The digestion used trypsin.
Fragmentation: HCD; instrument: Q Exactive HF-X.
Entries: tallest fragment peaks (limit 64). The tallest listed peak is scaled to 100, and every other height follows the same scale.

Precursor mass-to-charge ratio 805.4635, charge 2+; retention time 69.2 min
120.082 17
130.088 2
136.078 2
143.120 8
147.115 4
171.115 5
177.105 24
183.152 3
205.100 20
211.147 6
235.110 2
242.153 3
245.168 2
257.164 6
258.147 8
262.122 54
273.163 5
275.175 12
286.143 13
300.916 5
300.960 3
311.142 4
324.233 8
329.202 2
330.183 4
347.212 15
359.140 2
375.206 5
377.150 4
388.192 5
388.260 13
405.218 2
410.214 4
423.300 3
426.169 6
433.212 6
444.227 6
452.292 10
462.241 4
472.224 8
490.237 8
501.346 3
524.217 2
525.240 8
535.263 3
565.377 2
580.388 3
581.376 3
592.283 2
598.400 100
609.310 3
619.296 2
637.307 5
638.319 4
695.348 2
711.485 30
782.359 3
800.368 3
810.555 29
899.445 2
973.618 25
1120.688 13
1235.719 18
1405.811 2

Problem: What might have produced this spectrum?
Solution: GFGLDFYVIPLLQK [99%]

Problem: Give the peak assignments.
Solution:
147.12	y1
275.18	y2
388.26	y3
501.35	y4
598.40	y5
711.49	y6
810.56	y7
973.62	y8
1120.69	y9
1235.72	y10
205.10	b2
262.12	b3
375.21	b4
490.24	b5
637.31	b6
800.37	b7
899.45	b8
130.09	y1-NH3
257.16	y2-H2O
258.15	y2-NH3
581.38	y5-NH3
472.22	b5-H2O
619.30	b6-H2O
782.36	b7-H2O
177.11	a2
347.21	a4
462.24	a5
609.31	a6
143.12	internal GL-CO
171.12	internal GL
183.15	internal IP-CO
211.15	internal IP
242.15	internal LQ
286.14	internal GLD
311.14	internal FY
324.23	internal IPL
410.21	internal FYV
423.30	internal VIPL
426.17	internal DFY
433.21	internal FGLD
452.29	internal PLLQ
525.24	internal DFYV
120.08	immonium F
136.08	immonium Y